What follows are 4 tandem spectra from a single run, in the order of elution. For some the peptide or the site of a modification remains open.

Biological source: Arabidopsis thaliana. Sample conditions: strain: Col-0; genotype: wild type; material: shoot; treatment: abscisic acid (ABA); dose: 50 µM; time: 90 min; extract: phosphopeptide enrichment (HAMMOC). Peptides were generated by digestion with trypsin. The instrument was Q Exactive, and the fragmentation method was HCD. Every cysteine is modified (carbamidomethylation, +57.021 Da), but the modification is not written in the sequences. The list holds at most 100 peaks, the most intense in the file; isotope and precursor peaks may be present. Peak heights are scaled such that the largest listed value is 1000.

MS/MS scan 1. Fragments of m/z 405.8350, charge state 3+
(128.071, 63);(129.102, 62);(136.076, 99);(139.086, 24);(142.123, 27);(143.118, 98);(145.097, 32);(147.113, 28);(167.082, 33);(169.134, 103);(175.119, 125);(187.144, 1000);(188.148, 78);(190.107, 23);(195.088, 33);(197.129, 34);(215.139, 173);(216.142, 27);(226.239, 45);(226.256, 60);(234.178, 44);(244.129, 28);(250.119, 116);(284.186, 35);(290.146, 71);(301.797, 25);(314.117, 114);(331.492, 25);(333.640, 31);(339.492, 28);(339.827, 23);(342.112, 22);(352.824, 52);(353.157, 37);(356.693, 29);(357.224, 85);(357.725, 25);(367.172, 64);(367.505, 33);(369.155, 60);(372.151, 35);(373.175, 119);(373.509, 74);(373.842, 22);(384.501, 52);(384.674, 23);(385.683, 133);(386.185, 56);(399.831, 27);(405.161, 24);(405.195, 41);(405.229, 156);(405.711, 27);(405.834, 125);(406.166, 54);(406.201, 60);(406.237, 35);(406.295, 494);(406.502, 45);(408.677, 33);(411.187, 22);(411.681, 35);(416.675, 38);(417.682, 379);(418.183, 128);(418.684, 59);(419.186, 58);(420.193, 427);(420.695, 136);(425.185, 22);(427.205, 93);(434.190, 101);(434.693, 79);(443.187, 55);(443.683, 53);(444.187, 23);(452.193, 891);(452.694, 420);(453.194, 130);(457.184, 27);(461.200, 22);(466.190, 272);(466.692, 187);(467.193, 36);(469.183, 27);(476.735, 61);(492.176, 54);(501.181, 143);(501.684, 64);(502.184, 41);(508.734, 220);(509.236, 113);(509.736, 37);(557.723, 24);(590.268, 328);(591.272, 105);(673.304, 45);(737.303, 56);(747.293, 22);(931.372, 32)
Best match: TLS[Phospho]PM[Oxidation]YHDR
How sure: 0.99
Monoisotopic mass: 1214.4791 Da; Intensity explained: 59%; Bond coverage: 8 of 8; Residues the ladder does not order: none
Explained peaks: y1 (175.119), y2 (290.146), y3 (427.205), y4 (590.268), y5 (737.303), y5++ (369.155), y6++ (417.682), y7++ (501.181), y8++ (557.723), y8+++ (372.151), b2 (215.139), y5-CH4SO (673.304), y6-CH4SO++ (385.683), y6-H2O++ (408.677), y7-H3PO4++ (452.193), y7-CH4SO++ (469.183), y7-H2O++ (492.176), y8-H3PO4++ (508.734), b2-H2O (197.129), a2 (187.144), precursor-H3PO4+++ (373.175), precursor-CH4SO+++ (384.501), precursor-H2O+++ (399.831), precursor+++ (405.834), imm. Y (136.076), a2 M+1 (188.148), b2 M+1 (216.142), precursor-H3PO4+++ M+1 (373.509), precursor-H3PO4+++ M+2 (373.842), y6-CH4SO++ M+1 (386.185), precursor+++ M+1 (406.166), y6++ M+1 (418.183), y6++ M+2 (418.684), y6++ M+3 (419.186), y7-H3PO4++ M+1 (452.694), y7-H3PO4++ M+2 (453.194), y7++ M+1 (501.684), y7++ M+2 (502.184), y8-H3PO4++ M+1 (509.236), y8-H3PO4++ M+2 (509.736), y4 M+1 (591.272)

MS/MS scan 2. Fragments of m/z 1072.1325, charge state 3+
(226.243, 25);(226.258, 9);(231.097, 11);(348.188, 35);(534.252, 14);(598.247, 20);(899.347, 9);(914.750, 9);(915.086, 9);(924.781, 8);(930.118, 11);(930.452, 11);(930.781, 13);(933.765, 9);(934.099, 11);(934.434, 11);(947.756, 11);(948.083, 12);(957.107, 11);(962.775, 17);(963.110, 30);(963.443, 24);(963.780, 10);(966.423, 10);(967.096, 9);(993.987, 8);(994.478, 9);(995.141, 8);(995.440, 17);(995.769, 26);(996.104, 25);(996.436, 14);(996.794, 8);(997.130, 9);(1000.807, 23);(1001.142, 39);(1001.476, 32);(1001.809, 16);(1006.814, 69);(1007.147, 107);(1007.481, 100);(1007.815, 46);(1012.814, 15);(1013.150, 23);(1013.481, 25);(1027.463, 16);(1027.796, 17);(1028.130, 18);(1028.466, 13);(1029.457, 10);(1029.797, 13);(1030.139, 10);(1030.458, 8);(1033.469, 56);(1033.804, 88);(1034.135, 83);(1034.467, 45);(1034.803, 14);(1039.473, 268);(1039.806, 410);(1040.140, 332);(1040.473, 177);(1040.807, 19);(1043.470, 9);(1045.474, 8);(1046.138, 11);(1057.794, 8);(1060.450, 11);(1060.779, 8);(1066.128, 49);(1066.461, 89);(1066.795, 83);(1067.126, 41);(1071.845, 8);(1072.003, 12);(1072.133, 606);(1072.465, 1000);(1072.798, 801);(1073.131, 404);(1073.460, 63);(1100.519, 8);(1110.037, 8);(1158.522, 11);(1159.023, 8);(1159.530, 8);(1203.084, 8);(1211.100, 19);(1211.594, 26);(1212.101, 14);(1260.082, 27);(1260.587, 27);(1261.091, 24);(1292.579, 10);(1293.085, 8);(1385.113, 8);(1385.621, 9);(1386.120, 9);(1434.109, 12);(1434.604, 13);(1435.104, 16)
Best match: TESGPGS[Phospho]PSHLSNRPSSGGSVTRPS[Phospho]TADSNK
How sure: 0.50
Alternatives: TESGPGS[Phospho]PSHLSNRPSSGGSVTRPST[Phospho]ADSNK 0.30
Positional isomers that this scan does not fully resolve.
Explained peaks (top candidate): y3 (348.188), y5 (534.252), y8 (899.347), y24++ (1260.082), y28+++ (966.423), y29+++ (995.440), b2 (231.097), b23++ (1158.522), b28++ (1434.109), y20-H3PO4++ (993.987), y24-H3PO4++ (1211.100), b7-H3PO4 (598.247), b28-H3PO4++ (1385.113), precursor-H3PO4+++ (1039.473), precursor-H2O+++ (1066.128), precursor+++ (1072.133), y29+++ M+1 (995.769), y29+++ M+2 (996.104), y29+++ M+3 (996.436), precursor-H3PO4+++ M+1 (1039.806), precursor-H3PO4+++ M+2 (1040.140), precursor-H3PO4+++ M+3 (1040.473), precursor-H2O+++ M+1 (1066.461), precursor-H2O+++ M+2 (1066.795), precursor-H2O+++ M+3 (1067.126), precursor+++ M+1 (1072.465), precursor+++ M+2 (1072.798), precursor+++ M+3 (1073.131), b23++ M+1 (1159.023), b23++ M+2 (1159.530), y24-H3PO4++ M+1 (1211.594), y24-H3PO4++ M+2 (1212.101), y24++ M+1 (1260.587), y24++ M+2 (1261.091), b28-H3PO4++ M+1 (1385.621), b28-H3PO4++ M+2 (1386.120), b28++ M+1 (1434.604), b28++ M+2 (1435.104)

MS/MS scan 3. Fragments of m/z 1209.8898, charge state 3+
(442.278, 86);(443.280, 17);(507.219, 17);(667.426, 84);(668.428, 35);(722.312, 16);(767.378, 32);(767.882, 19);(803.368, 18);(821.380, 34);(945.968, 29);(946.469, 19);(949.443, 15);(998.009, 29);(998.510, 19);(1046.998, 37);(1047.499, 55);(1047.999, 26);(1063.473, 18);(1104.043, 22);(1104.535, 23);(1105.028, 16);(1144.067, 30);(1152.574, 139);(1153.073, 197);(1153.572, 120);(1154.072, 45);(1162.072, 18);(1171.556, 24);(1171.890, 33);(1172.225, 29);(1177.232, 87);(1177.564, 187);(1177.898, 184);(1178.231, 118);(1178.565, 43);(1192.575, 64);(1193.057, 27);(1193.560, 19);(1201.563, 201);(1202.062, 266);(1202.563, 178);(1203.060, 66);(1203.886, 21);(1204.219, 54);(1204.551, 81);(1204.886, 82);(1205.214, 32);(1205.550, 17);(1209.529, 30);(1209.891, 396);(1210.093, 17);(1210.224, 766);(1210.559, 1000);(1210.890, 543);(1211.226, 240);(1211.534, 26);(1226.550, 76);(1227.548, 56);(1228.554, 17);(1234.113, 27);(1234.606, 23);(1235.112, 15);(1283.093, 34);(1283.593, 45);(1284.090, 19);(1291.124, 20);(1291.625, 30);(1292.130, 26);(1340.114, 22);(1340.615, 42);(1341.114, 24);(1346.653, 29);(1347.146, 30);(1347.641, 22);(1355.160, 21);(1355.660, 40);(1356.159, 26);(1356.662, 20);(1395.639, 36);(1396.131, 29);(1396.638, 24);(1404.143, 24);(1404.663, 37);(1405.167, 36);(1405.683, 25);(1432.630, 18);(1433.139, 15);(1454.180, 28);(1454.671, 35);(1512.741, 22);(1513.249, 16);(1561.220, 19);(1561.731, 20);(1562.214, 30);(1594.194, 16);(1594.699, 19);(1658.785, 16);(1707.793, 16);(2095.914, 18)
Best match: SQSGFSQVQNYPPDSDNSRPPGFETAS[Phospho]PKPGIR
How sure: 0.90
Alternatives: SQSGFSQVQNYPPDSDNSRPPGFET[Phospho]ASPKPGIR 0.10
Positional isomers that this scan does not fully resolve.
Monoisotopic mass: 3626.6427 Da; Intensity explained: 86%; Bond coverage: 11 of 32; Residues the ladder does not order: S1-F5, S6-Q7, P12-D14, S15-D16, N17-R19, P20-S27, P28-K29, P30-R33
Explained peaks (top candidate): y4 (442.278), y6 (667.426), y14++ (767.378), y17++ (945.968), y19++ (1046.998), y22++ (1201.563), y23++ (1283.093), y24++ (1340.114), y25++ (1404.143), y28++ (1561.220), b5 (507.219), b7 (722.312), b8 (821.380), b9 (949.443), b10 (1063.473), b11 (1226.550), y19-H3PO4++ (998.009), y21-H3PO4++ (1104.043), y22-H3PO4++ (1152.574), y22-NH3++ (1193.057), y23-H3PO4++ (1234.113), y24-H3PO4++ (1291.124), y25-H3PO4++ (1355.160), y25-NH3++ (1395.639), b8-H2O (803.368), precursor-H3PO4+++ (1177.232), precursor-H2O+++ (1203.886), precursor-NH3+++ (1204.219), precursor+++ (1209.891), y4 M+1 (443.280), y6 M+1 (668.428), y14++ M+1 (767.882), y17++ M+1 (946.469), y19-H3PO4++ M+1 (998.510), y19++ M+1 (1047.499), y19++ M+2 (1047.999), y21-H3PO4++ M+1 (1104.535), y21-H3PO4++ M+2 (1105.028), y22-H3PO4++ M+1 (1153.073), y22-H3PO4++ M+2 (1153.572), y22-H3PO4++ M+3 (1154.072), precursor-H3PO4+++ M+1 (1177.564), precursor-H3PO4+++ M+2 (1177.898), precursor-H3PO4+++ M+3 (1178.231), y22-NH3++ M+1 (1193.560), y22++ M+1 (1202.062), y22++ M+2 (1202.563), y22++ M+3 (1203.060), precursor-NH3+++ M+1 (1204.551), precursor-NH3+++ M+2 (1204.886), precursor-NH3+++ M+3 (1205.214), precursor+++ M+1 (1210.224), precursor+++ M+2 (1210.559), precursor+++ M+3 (1210.890), b11 M+1 (1227.548), b11 M+2 (1228.554), y23-H3PO4++ M+1 (1234.606), y23-H3PO4++ M+2 (1235.112), y23++ M+1 (1283.593), y23++ M+2 (1284.090), y24-H3PO4++ M+1 (1291.625), y24-H3PO4++ M+2 (1292.130), y24++ M+1 (1340.615), y24++ M+2 (1341.114), y25-H3PO4++ M+1 (1355.660), y25-H3PO4++ M+2 (1356.159), y25-H3PO4++ M+3 (1356.662), y25-NH3++ M+1 (1396.131), y25-NH3++ M+2 (1396.638), y28++ M+1 (1561.731)

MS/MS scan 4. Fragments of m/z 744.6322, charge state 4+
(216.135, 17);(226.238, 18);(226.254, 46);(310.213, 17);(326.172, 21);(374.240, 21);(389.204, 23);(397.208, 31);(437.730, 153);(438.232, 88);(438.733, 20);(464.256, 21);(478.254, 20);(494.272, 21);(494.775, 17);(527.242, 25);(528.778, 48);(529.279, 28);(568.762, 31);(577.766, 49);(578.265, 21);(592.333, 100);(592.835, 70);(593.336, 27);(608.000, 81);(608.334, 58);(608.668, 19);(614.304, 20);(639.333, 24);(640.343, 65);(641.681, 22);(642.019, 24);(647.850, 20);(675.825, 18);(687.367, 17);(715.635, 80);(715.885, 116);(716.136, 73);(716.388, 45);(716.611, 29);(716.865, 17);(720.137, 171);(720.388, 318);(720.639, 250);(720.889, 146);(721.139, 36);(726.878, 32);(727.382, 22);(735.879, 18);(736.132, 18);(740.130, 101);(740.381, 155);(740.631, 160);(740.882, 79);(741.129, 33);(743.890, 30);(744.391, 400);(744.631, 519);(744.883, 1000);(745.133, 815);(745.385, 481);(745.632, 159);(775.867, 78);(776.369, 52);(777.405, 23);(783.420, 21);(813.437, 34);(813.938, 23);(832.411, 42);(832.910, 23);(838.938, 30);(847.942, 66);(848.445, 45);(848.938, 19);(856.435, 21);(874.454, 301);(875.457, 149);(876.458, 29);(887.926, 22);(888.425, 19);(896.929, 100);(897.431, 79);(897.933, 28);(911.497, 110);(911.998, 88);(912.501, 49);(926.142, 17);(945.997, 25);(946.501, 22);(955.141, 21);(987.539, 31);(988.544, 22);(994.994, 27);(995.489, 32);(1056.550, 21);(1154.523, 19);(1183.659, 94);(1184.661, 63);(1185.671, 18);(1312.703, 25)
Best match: LSSKLS[Phospho]GYHTPVEAIEPVIPHHELGGK
How sure: 0.85
Alternatives: LS[Phospho]SKLSGYHTPVEAIEPVIPHHELGGK 0.10; LSS[Phospho]KLSGYHTPVEAIEPVIPHHELGGK 0.05
Positional isomers that this scan does not fully resolve.
Monoisotopic mass: 2974.4954 Da; Intensity explained: 86%; Bond coverage: 12 of 26; Residues the ladder does not order: L1-Y8, P11-V12, E13-A14, P17-V18, H22-E23, L24-K27
Explained peaks (top candidate): y4 (374.240), y6 (640.343), y7 (777.405), y7++ (389.204), y8 (874.454), y8++ (437.730), y9 (987.539), y9++ (494.272), y11 (1183.659), y11++ (592.333), y12 (1312.703), y15++ (813.437), y17++ (911.497), y17+++ (608.000), y18+++ (641.681), y19+++ (687.367), b9++ (527.242), b10 (1154.523), b10++ (577.766), b12++ (675.825), b14++ (775.867), b15++ (832.411), b16++ (896.929), b18++ (994.994), y8-H2O (856.435), y12-H2O++ (647.850), b9-H3PO4++ (478.254), b10-H3PO4 (1056.550), b10-H3PO4++ (528.778), b10-H2O++ (568.762), b14-H3PO4++ (726.878), b15-H3PO4++ (783.420), b16-H3PO4++ (847.942), b16-H2O++ (887.926), b18-H3PO4++ (945.997), precursor-H3PO4++++ (720.137), precursor-H2O++++ (740.130), precursor-NH3++++ (740.381), precursor++++ (744.631), internal-SK (216.135), internal-PVI (310.213), internal-PVE (326.172), internal-PVEA (397.208), internal-PHHEL (614.304), internal-PVEAIE (639.333), y8++ M+1 (438.232), y8++ M+2 (438.733), y9++ M+1 (494.775), b10-H3PO4++ M+1 (529.279), b10++ M+1 (578.265), y11++ M+1 (592.835), y11++ M+2 (593.336), y17+++ M+1 (608.334), y17+++ M+2 (608.668), y18+++ M+1 (642.019), precursor-H3PO4++++ M+1 (720.388), precursor-H3PO4++++ M+2 (720.639), precursor-H3PO4++++ M+3 (720.889), b14-H3PO4++ M+1 (727.382), precursor-NH3++++ M+1 (740.631), precursor-NH3++++ M+2 (740.882), precursor-NH3++++ M+3 (741.129), precursor++++ M+1 (744.883), precursor++++ M+2 (745.133), precursor++++ M+3 (745.385), b14++ M+1 (776.369), y15++ M+1 (813.938), b15++ M+1 (832.910), b16-H3PO4++ M+1 (848.445), b16-H3PO4++ M+2 (848.938), y8 M+1 (875.457), y8 M+2 (876.458), b16-H2O++ M+1 (888.425), b16++ M+1 (897.431), b16++ M+2 (897.933), y17++ M+1 (911.998), y17++ M+2 (912.501), b18-H3PO4++ M+1 (946.501), y9 M+1 (988.544), b18++ M+1 (995.489), y11 M+1 (1184.661), y11 M+2 (1185.671)